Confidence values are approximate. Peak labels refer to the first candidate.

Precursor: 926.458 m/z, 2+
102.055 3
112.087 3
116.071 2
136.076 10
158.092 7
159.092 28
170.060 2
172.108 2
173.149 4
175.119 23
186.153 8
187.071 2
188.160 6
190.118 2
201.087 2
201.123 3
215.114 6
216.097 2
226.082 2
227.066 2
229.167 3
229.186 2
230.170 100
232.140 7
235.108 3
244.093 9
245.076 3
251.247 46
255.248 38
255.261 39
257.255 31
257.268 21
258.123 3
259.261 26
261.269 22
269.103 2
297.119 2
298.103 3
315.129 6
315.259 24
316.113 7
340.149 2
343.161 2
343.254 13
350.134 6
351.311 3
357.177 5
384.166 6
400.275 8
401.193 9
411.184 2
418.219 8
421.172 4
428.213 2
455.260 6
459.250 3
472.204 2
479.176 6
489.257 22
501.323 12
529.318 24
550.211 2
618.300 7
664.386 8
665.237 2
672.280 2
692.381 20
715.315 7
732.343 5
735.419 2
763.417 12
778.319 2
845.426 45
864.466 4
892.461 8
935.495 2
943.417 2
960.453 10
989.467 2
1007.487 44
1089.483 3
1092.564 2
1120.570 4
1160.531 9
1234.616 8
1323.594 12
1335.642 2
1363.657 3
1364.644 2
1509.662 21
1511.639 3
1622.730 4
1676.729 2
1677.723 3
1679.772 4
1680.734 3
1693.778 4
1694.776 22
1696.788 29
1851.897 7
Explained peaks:
175.119  y1
232.140  y2
418.219  y3
489.257  y4
618.300  y5
732.343  y6
845.426  y7
960.453  y8
1160.531  y10
1323.594  y11
1509.662  y13
343.254  b1
400.275  b2
529.318  b3
692.381  b4
763.417  b5
892.461  b6
1007.487  b7
1120.570  b8
1234.616  b9
1363.657  b10
158.092  y1-NH3
215.114  y2-NH3
401.193  y3-NH3
715.315  y6-NH3
943.417  y8-NH3
315.259  a1
501.323  a3
664.386  a4
735.419  a5
864.466  a6
1851.897  precursor
187.071  internal GE
201.087  internal AE
216.097  internal NE-CO
226.082  internal NE-H2O
227.066  internal ED-H2O
235.108  internal YA
244.093  internal NE
245.076  internal ED
258.123  internal AW
297.119  internal NEA-H2O
298.103  internal AED-H2O
315.129  internal NEA
316.113  internal AED
343.161  internal DLN
350.134  internal GEY
357.177  internal LNE
421.172  internal GEYA
428.213  internal LNEA
472.204  internal EDLN
479.176  internal YAED
102.055  imm. E
112.087  imm. R-NH3
136.076  imm. Y
159.092  imm. W
230.170  cleaved tag
Candidates:
1. (+229.16)-IGEYAEDLNEAWGR (confidence 99%)
Elemental formula: C79[13C]4H123N20[15N]O27 | Theoretical neutral mass: 1850.9002 Da | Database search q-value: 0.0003 | Neutral mass: 1850.901 Da

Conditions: The analysed material came from Mytilus galloprovincialis. Digest: trypsin. The instrument in this experiment was LTQ Orbitrap Elite.